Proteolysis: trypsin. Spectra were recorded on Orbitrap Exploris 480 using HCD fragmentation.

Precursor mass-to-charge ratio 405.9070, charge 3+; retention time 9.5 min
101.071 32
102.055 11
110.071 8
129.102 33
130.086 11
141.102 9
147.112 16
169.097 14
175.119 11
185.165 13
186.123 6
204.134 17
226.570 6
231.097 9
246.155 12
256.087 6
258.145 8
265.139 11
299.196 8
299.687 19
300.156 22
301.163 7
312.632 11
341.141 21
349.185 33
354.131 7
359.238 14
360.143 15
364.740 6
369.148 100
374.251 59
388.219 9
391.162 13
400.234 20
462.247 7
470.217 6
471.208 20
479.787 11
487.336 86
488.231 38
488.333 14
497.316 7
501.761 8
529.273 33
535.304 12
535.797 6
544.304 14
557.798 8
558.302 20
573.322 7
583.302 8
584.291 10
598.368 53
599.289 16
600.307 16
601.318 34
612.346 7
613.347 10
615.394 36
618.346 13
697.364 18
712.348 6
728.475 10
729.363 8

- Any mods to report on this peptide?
  No, none.

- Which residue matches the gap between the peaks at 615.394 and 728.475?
  gap=113.081; residue=leucine or isoleucine (L/I); residue mass=113.084

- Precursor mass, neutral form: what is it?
  (m/z − 1.00728) × 3 = 1214.699 Da.

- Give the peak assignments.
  {"147.112": "y1 +K", "374.251": "y3 +AR", "487.336": "y4 +I", "615.394": "y5 +Q", "728.475": "y6 +L", "364.740": "y6 2+", "479.787": "y8 2+ +TE", "544.304": "y9 2+ +E", "258.145": "b2 +KE", "488.231": "b4 +TE", "601.318": "b5 +L", "301.163": "b5 2+", "535.304": "b9 2+", "129.102": "y1-H2O", "130.086": "y1-NH3", "598.368": "y5-NH3", "299.687": "y5-NH3 2+", "535.797": "y9-NH3 2+", "471.208": "b4-NH3", "583.302": "b5-H2O", "584.291": "b5-NH3", "712.348": "b6-NH3", "573.322": "a5", "400.234": "parent-NH3 3+", "231.097": "internal ET", "101.071": "Q immonium", "102.055": "E immonium"}

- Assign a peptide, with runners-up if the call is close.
  KETELQIARK [confident, 99%]

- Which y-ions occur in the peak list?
  y1, y3, y4, y5, y6, y8 and y9.

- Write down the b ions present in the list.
  b2, b4, b5 and b9.

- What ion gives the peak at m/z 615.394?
  Assignment for m/z 615.394: y5, i.e. the last 5 residues (QIARK), charge 1+.

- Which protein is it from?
  Band 7 protein (Amuc_1175, B2URB5), residues 229 to 238.